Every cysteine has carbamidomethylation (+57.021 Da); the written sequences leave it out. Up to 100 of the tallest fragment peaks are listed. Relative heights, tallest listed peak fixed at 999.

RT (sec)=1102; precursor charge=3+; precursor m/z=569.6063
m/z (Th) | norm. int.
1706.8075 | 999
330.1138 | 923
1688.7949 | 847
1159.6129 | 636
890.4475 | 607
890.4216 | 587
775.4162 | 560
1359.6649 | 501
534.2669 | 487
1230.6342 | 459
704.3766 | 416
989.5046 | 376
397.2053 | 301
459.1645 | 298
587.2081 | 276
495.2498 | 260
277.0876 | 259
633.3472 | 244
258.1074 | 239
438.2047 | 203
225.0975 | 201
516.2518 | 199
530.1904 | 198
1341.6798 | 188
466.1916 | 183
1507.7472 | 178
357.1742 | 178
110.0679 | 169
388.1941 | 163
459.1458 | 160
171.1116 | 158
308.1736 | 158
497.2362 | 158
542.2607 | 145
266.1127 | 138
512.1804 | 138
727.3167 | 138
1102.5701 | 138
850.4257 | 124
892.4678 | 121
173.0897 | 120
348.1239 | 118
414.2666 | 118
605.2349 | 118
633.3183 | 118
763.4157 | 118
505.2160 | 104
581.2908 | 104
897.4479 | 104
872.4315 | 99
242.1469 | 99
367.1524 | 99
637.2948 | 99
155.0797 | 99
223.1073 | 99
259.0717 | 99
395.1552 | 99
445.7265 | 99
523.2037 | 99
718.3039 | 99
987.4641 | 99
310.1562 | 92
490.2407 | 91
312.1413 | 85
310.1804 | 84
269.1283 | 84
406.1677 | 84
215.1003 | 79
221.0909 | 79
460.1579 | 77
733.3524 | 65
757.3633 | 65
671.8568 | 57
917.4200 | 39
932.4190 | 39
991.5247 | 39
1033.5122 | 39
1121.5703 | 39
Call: EAM(ox)EAGLVDAAVHSYK (0.98)
Formula: C73H115N19O26S
Precursor mass error: -0.6 ppm
Cleavages seen: 12 of 15
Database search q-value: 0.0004
Neutral mass: 1705.797 Da
Peak identities: 310.1804 [y2]; 397.2053 [y3]; 534.2669 [y4]; 633.3472 [y5]; 704.3766 [y6]; 775.4162 [y7]; 890.4475 [y8]; 445.7265 [y8^2+]; 989.5046 [y9]; 495.2498 [y9^2+]; 1102.5701 [y10]; 1159.6129 [y11]; 1230.6342 [y12]; 1359.6649 [y13]; 348.1239 [b3]; 605.2349 [b6]; 718.3039 [b7]; 932.4190 [b9]; 516.2518 [y4-H2O]; 872.4315 [y8-H2O]; 1341.6798 [y13-H2O]; 330.1138 [b3-H2O]; 459.1458 [b4-H2O]; 530.1904 [b5-H2O]; 587.2081 [b6-H2O]; 173.0897 [a2]; 1706.8075 [precursor]; 171.1116 [int GL]; 225.0975 [int HS]; 258.1074 [int EAG]; 277.0876 [int M(ox)E]; 308.1736 [int AVH]

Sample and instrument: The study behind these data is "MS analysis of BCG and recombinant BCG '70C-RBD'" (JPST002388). The sample: organism: Mycobacterium bovis BCG; medium: Sauton medium; extract: SDS-PAGE gel band, in-gel trypsin digest. The digestion used trypsin. Mass spectrometer: TripleTOF 5600.